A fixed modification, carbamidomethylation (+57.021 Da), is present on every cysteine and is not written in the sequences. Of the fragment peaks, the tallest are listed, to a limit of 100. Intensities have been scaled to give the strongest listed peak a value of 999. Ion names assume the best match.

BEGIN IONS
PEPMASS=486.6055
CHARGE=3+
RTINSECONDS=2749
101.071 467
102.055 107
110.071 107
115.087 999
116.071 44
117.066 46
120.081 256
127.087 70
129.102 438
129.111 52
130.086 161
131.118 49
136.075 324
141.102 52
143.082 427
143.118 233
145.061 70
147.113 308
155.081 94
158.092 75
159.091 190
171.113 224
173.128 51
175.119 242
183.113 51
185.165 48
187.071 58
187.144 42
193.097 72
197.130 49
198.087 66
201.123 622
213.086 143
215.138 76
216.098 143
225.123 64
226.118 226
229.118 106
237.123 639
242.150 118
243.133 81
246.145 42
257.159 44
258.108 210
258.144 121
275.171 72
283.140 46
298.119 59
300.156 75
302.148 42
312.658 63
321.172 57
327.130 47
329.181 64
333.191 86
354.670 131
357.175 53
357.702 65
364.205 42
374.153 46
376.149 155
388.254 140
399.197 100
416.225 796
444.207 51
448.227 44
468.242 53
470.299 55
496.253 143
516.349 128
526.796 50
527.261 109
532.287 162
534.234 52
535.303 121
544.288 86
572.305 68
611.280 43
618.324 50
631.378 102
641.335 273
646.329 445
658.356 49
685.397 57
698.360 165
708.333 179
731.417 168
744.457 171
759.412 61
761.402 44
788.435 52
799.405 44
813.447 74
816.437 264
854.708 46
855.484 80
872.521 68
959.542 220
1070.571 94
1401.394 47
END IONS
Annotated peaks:
- 147.11: y1
- 275.17: y2
- 388.25: y3
- 516.35: y4
- 631.38: y5
- 744.46: y6
- 872.52: y7
- 959.54: y8
- 658.36: y11(2+)
- 143.08: b2
- 258.11: b3
- 129.10: y1-H2O
- 130.09: y1-NH3
- 257.16: y2-H2O
- 258.14: y2-NH3
- 855.48: y7-NH3
- 1070.57: y9-NH3
- 535.30: y9-H2O(2+)
- 527.26: b10-NH3(2+)
- 115.09: a2
- 300.16: int ADL
- 329.18: int LQS
- 357.18: int DLQ
- 444.21: int DLQS
- 470.30: int LDKL
- 101.07: imm. Q
Top hit: AADLQSQLDKLQK [0.99]
Modifications: none; Formula: C62H108N18O22; Monoisotopic mass: 1456.7886 Da; Precursor mass error: +4.2 ppm; Share of listed intensity explained: 34%; Backbone bonds with an ion: 10 of 12; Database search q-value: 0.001; Observed mass: 1456.795 Da; Residues the ladder does not order: L4-Q5

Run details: Enzymatic digestion was performed using trypsin. Spectra were acquired by HCD fragmentation; the instrument was Q Exactive.